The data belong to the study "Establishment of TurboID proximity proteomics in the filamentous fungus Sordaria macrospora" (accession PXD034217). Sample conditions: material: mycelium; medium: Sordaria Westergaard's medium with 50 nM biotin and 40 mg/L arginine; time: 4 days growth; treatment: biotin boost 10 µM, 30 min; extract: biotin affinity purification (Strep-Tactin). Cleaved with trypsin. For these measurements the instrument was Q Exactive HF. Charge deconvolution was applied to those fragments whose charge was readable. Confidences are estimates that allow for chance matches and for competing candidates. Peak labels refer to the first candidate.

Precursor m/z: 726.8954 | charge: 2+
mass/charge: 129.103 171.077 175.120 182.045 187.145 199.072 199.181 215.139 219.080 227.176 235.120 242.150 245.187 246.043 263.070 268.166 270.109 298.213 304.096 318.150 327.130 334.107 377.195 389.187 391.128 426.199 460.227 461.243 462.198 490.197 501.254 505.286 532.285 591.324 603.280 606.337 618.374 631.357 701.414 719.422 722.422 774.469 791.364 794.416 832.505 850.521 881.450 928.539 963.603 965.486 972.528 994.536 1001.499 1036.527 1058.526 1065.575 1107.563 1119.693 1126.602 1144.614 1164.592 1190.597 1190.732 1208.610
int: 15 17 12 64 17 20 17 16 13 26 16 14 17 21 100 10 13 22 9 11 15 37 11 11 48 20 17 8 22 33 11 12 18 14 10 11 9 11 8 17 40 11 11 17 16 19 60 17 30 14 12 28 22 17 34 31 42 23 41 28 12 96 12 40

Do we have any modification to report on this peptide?
Yes. Mods: oxidation on M2.

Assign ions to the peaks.
245.187: y2+ +LL; 722.422: y7+; 850.521: y8+ +K; 963.603: y9+ +L; 1119.693: y11+ +GV; 1190.732: y12+ +A; 263.070: b2+ +DM(+15.99); 334.107: b3+ +A; 391.128: b4+ +G; 490.197: b5+ +V; 603.280: b6+ +L; 965.486: b9+ +KPH; 1036.527: b10+ +A; 1107.563: b11+ +A; 1208.610: b12+ +T; 227.176: y2-H2O+; 832.505: y8-H2O+; 199.072: b2-CH4SO+; 270.109: b3-CH4SO+; 327.130: b4-CH4SO+; 426.199: b5-CH4SO+; 972.528: b10-CH4SO+; 1144.614: b12-CH4SO+; 1190.597: b12-H2O+; 187.145: int(TL-CO); 215.139: int(TL); 219.080: int(M(+15.99)A); 235.120: int(PH); 377.195: int(PHAA); 591.324: int(PHAATL)

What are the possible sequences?
DM(+15.99)AGVLKPHAATLL - confident, 99%

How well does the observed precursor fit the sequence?
Compared with the calculated m/z (726.8976), the error amounts to -3.0 ppm.

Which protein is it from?
Pyruvate carboxylase (SMACR_05967, A0A8S8ZUM7), residues 714 to 727.